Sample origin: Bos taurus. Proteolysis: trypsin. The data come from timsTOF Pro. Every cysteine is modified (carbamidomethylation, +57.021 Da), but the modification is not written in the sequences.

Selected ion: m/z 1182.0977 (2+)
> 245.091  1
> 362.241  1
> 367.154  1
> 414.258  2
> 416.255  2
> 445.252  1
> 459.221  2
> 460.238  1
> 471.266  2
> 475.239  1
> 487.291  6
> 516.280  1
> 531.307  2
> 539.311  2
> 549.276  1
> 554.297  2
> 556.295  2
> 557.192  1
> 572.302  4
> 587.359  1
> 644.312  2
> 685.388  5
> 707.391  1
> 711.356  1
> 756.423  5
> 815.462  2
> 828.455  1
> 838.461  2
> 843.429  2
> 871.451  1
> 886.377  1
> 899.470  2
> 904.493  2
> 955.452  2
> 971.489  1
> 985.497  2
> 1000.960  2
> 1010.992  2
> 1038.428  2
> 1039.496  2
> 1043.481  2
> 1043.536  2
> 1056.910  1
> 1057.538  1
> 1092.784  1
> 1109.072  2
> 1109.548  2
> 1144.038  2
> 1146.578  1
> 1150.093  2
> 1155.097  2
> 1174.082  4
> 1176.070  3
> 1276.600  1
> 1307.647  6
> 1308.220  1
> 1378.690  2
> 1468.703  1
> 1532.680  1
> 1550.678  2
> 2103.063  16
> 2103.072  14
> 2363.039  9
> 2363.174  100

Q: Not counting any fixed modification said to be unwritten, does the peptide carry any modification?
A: Yes, it has oxidation on M1.

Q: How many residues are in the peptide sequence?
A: Length: 22 residues.

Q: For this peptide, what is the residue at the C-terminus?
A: Arginine [R].

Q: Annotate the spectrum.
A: 416.255 y3 +QLR, 487.291 y4 +A, 1307.647 y12, 1378.690 y13 +A, 2103.072 y20, 459.221 b4, 572.302 b5 +I, 685.388 b6 +I, 756.423 b7 +A, 871.451 b8 +D, 985.497 b9 +N, 1276.600 b12 +AGY, 1043.536 y20-NH3²⁺, 554.297 b5-H2O, 1039.496 b10-NH3, 1532.680 b15-NH3, 1150.093 parent-CH4SO²⁺, 2363.174 parent

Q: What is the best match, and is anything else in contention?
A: M[Oxidation]LPTIIADNAGYDSADLVAQLR (confidence 0.99)

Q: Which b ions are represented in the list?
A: b4, b5, b6, b7, b8, b9 and b12.

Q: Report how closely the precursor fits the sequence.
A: The calculated m/z equals 1182.0992; accordingly, the error equals -1.3 ppm.